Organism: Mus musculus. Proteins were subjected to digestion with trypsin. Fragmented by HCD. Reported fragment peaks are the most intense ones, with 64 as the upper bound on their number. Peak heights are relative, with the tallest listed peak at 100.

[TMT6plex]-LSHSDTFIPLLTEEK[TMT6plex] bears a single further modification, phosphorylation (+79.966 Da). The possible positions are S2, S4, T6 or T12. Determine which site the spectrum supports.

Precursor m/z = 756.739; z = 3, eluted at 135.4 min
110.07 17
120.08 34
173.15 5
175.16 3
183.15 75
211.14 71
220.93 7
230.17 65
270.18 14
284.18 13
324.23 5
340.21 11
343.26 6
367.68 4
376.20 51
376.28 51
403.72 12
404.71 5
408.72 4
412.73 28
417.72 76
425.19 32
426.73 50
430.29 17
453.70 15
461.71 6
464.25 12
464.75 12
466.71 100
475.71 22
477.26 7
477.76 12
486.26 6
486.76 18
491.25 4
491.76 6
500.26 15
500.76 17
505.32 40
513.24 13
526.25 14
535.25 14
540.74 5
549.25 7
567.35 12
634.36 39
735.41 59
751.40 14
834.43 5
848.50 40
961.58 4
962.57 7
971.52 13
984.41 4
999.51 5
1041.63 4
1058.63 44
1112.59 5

A modification at S4 accounts for b3^2 at 284.18, b2 at 430.29 and b3 at 567.35, whereas one at S2 does not. b4^2 at 367.68 and b5^2 at 425.19 can be matched with the modification on S4, but not with it on T6. On the basis of y4 at 735.41, y5 at 848.50 and y7 at 1058.63, the site that fits is S4, not T12. The modification sits at S4, so the peptide is [TMT6plex]-LSHS[Phospho]DTFIPLLTEEK[TMT6plex].

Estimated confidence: 99%
Interpreted peaks: 110.07 imm H, 120.08 imm F, 183.15 IP-CO internal, 211.14 IP internal, 230.17 cleaved tag, 284.18 b3^2, 324.23 IPL internal, 343.26 b1, 367.68 b4^2, 376.20 b5-H3PO4^2, 376.28 y1, 425.19 b5^2, 426.73 b6-H3PO4^2, 430.29 b2, 466.71 b6-H2O^2, 475.71 b6^2, 500.26 b7-H3PO4^2, 500.76 b7-H3PO4^2+i, 505.32 y2, 549.25 b7^2, 567.35 b3, 634.36 y3, 735.41 y4, 751.40 b5-H3PO4, 848.50 y5, 961.58 y6, 999.51 b7-H3PO4, 1058.63 y7, 1112.59 b8-H3PO4